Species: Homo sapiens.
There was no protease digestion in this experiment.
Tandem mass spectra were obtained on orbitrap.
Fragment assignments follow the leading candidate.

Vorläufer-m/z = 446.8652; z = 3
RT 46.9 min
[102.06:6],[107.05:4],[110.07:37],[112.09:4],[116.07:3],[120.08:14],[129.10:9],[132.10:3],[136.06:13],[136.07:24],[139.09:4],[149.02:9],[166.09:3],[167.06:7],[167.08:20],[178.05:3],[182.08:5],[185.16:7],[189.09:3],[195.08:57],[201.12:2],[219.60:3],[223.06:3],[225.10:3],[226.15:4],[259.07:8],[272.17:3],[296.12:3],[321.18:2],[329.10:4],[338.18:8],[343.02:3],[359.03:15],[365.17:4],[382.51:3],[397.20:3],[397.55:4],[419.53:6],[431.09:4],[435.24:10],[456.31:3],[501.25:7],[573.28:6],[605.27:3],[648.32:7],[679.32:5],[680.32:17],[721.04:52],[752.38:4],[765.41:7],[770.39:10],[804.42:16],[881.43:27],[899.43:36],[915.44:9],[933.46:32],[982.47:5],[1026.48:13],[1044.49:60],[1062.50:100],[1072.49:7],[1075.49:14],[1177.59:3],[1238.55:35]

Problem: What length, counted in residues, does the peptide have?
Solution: The peptide is 9 residues long.

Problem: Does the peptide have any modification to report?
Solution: Yep: oxidation on M2.

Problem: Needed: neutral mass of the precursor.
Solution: Result 1337.574 Da; calc: (m/z − 1.00728) × 3.

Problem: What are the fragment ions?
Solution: y1+ (182.08), y2+ (338.18), y3+ (501.25), y4+ (648.32), y5+ (804.42), y6+ (933.46), y7+ (1062.50), y8++ (605.27), y6-H2O+ (915.44), y7-H2O+ (1044.49), y8-CH4SO++ (573.28), b2-H2O+ (259.07), a1+ (102.06), immonium R-NH3 (112.09), immonium F (120.08), immonium Y (136.07)

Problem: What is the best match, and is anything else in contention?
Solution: EM[+15.9949]EERFYRY [0.99]

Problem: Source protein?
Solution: Chromodomain-helicase-DNA-binding protein 4 (CHD4, Q14839), residues 607 to 615.

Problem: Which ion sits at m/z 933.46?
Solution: The signal at m/z 933.46 is annotated y6+: the last 6 residues (ERFYRY), charge 1+.